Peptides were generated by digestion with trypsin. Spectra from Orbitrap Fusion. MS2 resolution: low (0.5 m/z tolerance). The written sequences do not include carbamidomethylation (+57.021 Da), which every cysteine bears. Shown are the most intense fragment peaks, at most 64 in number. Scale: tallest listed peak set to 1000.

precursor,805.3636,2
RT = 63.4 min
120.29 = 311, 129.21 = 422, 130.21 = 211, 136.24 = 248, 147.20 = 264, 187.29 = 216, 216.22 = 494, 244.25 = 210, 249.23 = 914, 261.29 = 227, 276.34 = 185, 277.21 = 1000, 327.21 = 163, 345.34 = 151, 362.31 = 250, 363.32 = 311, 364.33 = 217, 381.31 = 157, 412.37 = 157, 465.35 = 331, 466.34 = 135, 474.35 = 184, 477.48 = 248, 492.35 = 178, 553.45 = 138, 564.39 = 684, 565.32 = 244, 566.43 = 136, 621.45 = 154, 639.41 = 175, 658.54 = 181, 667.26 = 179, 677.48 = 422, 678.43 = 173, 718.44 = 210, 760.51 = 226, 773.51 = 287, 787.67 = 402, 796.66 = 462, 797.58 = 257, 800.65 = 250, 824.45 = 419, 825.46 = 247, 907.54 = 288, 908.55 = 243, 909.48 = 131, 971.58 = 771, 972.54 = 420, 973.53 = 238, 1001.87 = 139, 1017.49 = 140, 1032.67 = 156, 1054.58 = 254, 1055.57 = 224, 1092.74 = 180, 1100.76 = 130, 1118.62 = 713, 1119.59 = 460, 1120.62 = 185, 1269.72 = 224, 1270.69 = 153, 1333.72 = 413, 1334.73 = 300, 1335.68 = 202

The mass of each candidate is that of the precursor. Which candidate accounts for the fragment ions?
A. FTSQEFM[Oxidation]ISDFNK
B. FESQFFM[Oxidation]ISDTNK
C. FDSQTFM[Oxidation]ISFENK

Answer: B
Per candidate, the matched b and y ions number 5 for A, 16 for B and 3 for C.

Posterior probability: 0.99
Interpreted peaks: 147.20: y1, 261.29: y2, 362.31: y3, 564.39: y5, 677.48: y6, 824.45: y7, 971.58: y8, 1118.62: y9, 1333.72: y11, 277.21: b2, 492.35: b4, 639.41: b5, 129.21: y1-H2O, 244.25: y2-NH3, 345.34: y3-NH3, 658.54: y11-H2O^2, 474.35: b4-H2O, 621.45: b5-H2O, 249.23: a2, 477.48: y4 or y8-H2O^2, 796.66: precursor-H2O^2, 565.32: y5+i, 678.43: y6+i, 825.46: y7+i, 972.54: y8+i, 1119.59: y9+i, 1334.73: y11+i